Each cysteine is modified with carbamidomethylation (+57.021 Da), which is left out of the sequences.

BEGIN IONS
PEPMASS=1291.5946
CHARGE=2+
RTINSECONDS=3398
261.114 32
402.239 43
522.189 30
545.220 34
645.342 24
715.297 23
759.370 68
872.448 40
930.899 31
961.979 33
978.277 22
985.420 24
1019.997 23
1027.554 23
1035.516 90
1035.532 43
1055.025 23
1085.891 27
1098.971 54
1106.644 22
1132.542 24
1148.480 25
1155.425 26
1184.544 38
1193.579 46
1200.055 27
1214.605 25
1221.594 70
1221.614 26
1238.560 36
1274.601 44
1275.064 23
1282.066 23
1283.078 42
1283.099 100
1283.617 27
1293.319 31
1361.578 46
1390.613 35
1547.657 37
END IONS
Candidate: DVSQDDPEVQFTWYINNEQVR, 0.99
Modifications: none
Elemental formula: C113H164N30O40
Monoisotopic mass: 2581.1721 Da
Explained intensity: 40%
Bond coverage: 10 of 20
Cleavage: one end was not made by the enzyme
Order not fixed by the main ion series: D1-V2, S3-D5, P7-V9, Q10-T12, N17-E18, Q19-R21
Interpreted peaks: 1035.516 -> y8+ | 1221.594 -> y9+ | 759.370 -> y6+ | 1361.578 -> b12+ | 402.239 -> y3+ | 1283.078 -> precursor-NH3++ | 872.448 -> y7+ | 1184.544 -> y19++ | 1547.657 -> b13+ | 545.220 -> b5+ | 961.979 -> y15++ | 645.342 -> y5+ | 985.420 -> b9+

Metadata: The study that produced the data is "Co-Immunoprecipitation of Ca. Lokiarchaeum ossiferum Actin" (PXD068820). The biological source of the sample is Candidatus Lokiarchaeum ossiferum. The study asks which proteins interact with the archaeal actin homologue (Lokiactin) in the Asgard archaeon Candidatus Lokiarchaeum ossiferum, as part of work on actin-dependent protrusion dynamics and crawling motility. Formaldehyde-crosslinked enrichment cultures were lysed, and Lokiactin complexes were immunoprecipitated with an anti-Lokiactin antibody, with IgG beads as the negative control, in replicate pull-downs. The sample: material: formaldehyde-crosslinked cell lysate; treatment: anti-Lokiactin antibody pull-down; extract: immunoprecipitation, on-bead digest. Protease for the digest: trypsin. Instrument used: timsTOF HT.